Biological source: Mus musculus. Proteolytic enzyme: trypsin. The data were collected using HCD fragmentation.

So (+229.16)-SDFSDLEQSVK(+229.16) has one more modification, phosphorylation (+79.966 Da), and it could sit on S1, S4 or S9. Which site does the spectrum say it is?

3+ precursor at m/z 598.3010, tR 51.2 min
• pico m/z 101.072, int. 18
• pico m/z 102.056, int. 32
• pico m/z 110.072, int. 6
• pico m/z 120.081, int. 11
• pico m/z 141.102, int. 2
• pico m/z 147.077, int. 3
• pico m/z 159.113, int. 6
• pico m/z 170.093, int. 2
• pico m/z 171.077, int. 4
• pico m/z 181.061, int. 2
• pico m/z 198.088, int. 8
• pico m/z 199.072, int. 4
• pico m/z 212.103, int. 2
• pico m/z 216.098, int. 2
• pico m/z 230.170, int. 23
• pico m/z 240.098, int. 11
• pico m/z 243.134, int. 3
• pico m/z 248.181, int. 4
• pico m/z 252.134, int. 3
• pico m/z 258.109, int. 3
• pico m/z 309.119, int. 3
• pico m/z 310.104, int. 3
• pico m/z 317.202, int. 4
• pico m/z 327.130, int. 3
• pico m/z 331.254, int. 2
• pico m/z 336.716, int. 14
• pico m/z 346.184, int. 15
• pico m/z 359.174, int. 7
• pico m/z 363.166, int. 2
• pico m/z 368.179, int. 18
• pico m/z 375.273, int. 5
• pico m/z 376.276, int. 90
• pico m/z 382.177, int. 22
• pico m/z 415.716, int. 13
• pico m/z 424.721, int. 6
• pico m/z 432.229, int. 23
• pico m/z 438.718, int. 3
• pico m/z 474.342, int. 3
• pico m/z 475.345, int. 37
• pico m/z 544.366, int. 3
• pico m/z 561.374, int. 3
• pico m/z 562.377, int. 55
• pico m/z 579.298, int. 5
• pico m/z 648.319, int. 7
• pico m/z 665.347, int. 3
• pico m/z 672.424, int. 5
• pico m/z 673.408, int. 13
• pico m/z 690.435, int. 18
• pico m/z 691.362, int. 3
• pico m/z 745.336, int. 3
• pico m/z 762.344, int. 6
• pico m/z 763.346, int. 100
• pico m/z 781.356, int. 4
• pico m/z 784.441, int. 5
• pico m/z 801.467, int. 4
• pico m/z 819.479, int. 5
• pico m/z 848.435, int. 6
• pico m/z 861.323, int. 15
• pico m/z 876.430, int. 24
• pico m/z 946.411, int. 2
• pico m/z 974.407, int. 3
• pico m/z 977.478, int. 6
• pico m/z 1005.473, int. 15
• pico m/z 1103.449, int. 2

Position of the modification: S4. Written out: (+229.16)-SDFS(+79.97)DLEQSVK(+229.16). There is a fit between b1 at 317.202, b2 at 432.229 and b3 at 579.298 and S4, and none between b1 at 317.202, b2 at 432.229 and b3 at 579.298 and S1. Placement on S4 fits y3 at 562.377, y4 at 690.435 and b5 at 861.323; placement on S9 does not.

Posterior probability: 0.99
Annotated peaks: 101.072: Q immonium | 102.056: E immonium | 120.081: F immonium | 198.088: internal-QS-H2O | 216.098: internal-QS | 230.170: whole tag | 240.098: internal-EQ-H2O | 243.134: internal-LE | 258.109: internal-EQ | 317.202: b1 | 336.716: y4-H2O++ | 376.276: y1 | 432.229: b2 | 475.345: y2 | 544.366: y3-H2O | 562.377: y3 | 579.298: b3 | 648.319: b4-H3PO4 | 672.424: y4-H2O | 673.408: y4-NH3 | 690.435: y4 | 763.346: b5-H3PO4 | 801.467: y5-H2O | 819.479: y5 | 861.323: b5 | 876.430: b6-H3PO4 | 946.411: a6 | 974.407: b6 | 1005.473: b7-H3PO4 | 1103.449: b7